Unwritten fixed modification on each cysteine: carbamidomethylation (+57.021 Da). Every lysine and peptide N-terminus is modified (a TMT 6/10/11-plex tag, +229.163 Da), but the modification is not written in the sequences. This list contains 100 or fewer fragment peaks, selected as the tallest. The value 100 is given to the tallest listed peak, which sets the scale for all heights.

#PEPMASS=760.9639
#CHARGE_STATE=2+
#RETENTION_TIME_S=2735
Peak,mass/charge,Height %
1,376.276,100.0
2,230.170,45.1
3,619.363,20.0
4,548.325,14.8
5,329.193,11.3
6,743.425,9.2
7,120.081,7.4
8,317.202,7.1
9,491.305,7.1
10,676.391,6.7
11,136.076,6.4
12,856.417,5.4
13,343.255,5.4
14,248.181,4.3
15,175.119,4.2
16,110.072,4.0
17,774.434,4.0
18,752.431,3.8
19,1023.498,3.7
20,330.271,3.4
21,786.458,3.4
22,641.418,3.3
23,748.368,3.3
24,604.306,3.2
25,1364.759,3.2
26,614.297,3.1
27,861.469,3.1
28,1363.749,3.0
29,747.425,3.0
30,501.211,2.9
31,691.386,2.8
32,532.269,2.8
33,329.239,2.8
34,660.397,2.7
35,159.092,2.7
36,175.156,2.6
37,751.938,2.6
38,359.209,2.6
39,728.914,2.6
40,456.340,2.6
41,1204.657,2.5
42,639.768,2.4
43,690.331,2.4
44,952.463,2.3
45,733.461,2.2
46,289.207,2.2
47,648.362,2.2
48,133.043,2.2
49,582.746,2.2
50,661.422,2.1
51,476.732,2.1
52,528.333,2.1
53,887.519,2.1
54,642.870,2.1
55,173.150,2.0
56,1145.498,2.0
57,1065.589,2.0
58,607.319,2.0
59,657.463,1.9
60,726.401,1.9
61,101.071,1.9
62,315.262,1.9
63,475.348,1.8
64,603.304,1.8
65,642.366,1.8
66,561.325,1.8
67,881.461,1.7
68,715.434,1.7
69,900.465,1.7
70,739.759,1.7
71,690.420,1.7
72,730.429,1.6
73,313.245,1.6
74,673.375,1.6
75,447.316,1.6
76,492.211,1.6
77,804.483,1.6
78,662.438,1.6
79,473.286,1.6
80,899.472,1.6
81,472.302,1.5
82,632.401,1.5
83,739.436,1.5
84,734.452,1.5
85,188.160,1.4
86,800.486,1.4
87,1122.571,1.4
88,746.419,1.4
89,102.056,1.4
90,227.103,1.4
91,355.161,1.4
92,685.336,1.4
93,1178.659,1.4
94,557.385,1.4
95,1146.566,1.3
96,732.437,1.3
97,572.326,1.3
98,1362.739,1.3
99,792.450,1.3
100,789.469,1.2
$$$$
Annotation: 376.28 is y(1), 619.36 is y(3), 732.44 is y(4), 1065.59 is y(7), 1178.66 is y(8), 343.26 is b(1), 456.34 is b(2), 557.39 is b(3), 789.47 is b(5), 315.26 is a(1), 102.06 is imm(E), 230.17 is cleaved tag
Best candidate: LITMTINEK, 95%
Intensity explained: 42%
Species: Rattus norvegicus
Residues whose order the peaks leave open: M4-T5, N7-E8

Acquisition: Sample organism: Rattus norvegicus. Conditions of this sample: material: adenohypophysis; multiplexed conditions: negative control and GnRH (gonadorelin) treated. Proteins were proteolysed with trypsin. For these measurements the instrument was Q Exactive HF and fragmentation was done by HCD.